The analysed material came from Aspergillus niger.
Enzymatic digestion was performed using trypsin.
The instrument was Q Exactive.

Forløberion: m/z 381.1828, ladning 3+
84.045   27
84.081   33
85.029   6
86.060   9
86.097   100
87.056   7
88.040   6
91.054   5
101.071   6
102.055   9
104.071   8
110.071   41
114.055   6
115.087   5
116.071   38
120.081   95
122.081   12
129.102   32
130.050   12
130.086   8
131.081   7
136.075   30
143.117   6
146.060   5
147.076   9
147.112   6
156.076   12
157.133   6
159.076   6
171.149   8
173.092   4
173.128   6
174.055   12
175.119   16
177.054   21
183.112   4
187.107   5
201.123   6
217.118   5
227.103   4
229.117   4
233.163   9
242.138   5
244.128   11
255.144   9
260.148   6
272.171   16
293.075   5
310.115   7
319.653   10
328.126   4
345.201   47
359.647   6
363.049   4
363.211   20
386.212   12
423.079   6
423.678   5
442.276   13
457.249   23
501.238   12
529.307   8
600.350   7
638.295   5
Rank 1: FIENHDNPR (confidence 0.85)
Precursor mass error: -4.1 ppm
Share of listed intensity explained: 42%
Bond coverage: 5 of 8
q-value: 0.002
Fragment annotation: 175.119 y1, 272.171 y2, 386.212 y3, 501.238 y4, 638.295 y5, 319.653 y5^2, 255.144 y2-17, 233.163 a2, 84.045 E-18 immonium, 86.097 L/I immonium, 87.056 N immonium, 88.040 D immonium, 102.055 E immonium, 110.071 H immonium, 120.081 F immonium